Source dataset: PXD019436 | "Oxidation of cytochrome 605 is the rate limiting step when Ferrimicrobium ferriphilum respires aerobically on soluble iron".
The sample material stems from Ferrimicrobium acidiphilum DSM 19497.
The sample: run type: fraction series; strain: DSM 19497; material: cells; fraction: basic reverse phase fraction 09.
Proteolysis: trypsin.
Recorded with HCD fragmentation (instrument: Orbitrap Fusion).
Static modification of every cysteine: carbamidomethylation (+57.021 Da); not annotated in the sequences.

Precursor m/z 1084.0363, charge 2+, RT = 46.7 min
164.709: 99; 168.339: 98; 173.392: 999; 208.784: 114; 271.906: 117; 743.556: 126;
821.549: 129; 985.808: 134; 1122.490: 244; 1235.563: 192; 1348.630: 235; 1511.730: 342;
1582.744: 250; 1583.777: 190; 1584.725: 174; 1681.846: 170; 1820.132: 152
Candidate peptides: {"SLDAVVAYLIDEEGTESEVK": "90%"}
PTMs: none
Monoisotopic mass: 2166.0580 Da
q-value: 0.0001
Protein match: Type I restriction enzyme EcoKI subunit R (FEAC_25670, A0A0D8FR45)
Organism: Ferrimicrobium acidiphilum
Precursor neutral mass: 2166.058 Da
Order not shown by the fragments: S1-V5, D11-K20
Peak annotations: 1122.49 is y10, 1235.56 is y11, 1348.63 is y12, 1511.73 is y13, 1582.74 is y14, 1681.85 is y15